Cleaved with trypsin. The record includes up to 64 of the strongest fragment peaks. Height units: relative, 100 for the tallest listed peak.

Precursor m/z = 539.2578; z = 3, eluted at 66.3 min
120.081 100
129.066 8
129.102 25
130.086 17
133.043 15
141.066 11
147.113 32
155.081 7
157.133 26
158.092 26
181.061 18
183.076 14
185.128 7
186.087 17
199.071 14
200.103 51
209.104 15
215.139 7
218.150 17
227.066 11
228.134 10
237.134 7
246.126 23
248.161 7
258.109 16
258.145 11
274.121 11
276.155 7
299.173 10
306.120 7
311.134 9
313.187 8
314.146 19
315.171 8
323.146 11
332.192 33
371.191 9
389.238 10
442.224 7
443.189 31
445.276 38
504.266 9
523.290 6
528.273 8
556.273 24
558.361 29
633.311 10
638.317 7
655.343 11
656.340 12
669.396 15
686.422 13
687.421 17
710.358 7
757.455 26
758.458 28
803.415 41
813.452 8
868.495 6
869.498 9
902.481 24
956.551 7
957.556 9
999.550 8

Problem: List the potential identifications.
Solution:
1. EDFNAHVGLEDLEK - 0.99

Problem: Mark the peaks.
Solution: 147.113 = y(1)+ | 276.155 = y(2)+ | 389.238 = y(3)+ | 504.266 = y(4)+ | 633.311 = y(5)+ | 803.415 = y(7)+ | 902.481 = y(8)+ | 129.102 = y(1)-H2O+ | 130.086 = y(1)-NH3+ | 258.145 = y(2)-H2O+ | 227.066 = b(2)-H2O+ | 323.146 = NAH internal | 120.081 = imm. F

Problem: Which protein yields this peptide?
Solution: Protein translocase subunit SecA (secA, A0A7K1P1R0, Helicobacter pylori), residues 674 to 687.

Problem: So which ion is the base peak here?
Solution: You are looking at imm. F at m/z 120.081, which corresponds to the immonium ion of phenylalanine.

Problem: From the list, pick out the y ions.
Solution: y1, y2, y3, y4, y5, y7 and y8.

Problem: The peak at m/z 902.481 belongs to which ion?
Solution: That peak, m/z 902.481, is y(8)+: the last 8 residues (VGLEDLEK), charge 1+.